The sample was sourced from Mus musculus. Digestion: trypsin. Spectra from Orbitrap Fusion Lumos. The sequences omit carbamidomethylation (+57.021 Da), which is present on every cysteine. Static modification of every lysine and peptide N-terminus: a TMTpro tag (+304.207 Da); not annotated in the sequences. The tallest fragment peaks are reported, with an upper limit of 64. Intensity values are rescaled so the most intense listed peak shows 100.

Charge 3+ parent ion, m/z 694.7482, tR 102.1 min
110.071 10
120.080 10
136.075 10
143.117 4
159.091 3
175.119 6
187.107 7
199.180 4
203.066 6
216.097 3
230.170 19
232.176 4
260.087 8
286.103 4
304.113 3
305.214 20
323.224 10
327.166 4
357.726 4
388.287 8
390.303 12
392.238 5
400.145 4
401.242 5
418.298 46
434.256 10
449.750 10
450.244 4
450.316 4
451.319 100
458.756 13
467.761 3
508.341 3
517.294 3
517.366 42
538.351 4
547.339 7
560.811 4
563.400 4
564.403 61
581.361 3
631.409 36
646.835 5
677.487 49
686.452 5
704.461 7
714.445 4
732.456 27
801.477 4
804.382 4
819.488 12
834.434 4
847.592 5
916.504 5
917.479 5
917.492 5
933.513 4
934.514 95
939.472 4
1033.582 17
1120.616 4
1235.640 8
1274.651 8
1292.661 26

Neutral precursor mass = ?
It comes to 2081.223 Da, via (m/z − 1.00728) × 3.

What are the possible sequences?
1. IVNTSDVSDGILLK	99%

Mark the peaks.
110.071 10 ?
120.080 10 ?
136.075 10 ?
143.117 4 ?
159.091 3 ?
175.119 6 ?
187.107 7 VS internal
199.180 4 ?
203.066 6 SD internal
216.097 3 NT internal
230.170 19 ?
232.176 4 ?
260.087 8 SDG internal
286.103 4 TSD-H2O internal
304.113 3 TSD internal
305.214 20 intact tag
323.224 10 ?
327.166 4 ?
357.726 4 ?
388.287 8 ?
390.303 12 a1
392.238 5 ?
400.145 4 ?
401.242 5 ?
418.298 46 b1
434.256 10 ?
449.750 10 ?
450.244 4 ?
450.316 4 ?
451.319 100 y1
458.756 13 ?
467.761 3 ?
508.341 3 ?
517.294 3 ?
517.366 42 b2
538.351 4 ?
547.339 7 ?
560.811 4 ?
563.400 4 ?
564.403 61 y2
581.361 3 ?
631.409 36 b3
646.835 5 ?
677.487 49 y3
686.452 5 ?
704.461 7 a4
714.445 4 b4-H2O
732.456 27 b4
801.477 4 b5-H2O
804.382 4 ?
819.488 12 b5
834.434 4 ?
847.592 5 y5
916.504 5 b6-H2O
917.479 5 ?
917.492 5 b6-NH3
933.513 4 ?
934.514 95 b6
939.472 4 ?
1033.582 17 b7
1120.616 4 b8
1235.640 8 b9
1274.651 8 b10-H2O
1292.661 26 b10

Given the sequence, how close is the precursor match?
Calc. m/z 694.7482, error -0.1 ppm.

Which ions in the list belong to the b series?
b1, b2, b3, b4, b5, b6, b7, b8, b9 and b10.

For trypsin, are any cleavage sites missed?
No site was missed.

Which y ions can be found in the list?
y1, y2, y3 and y5.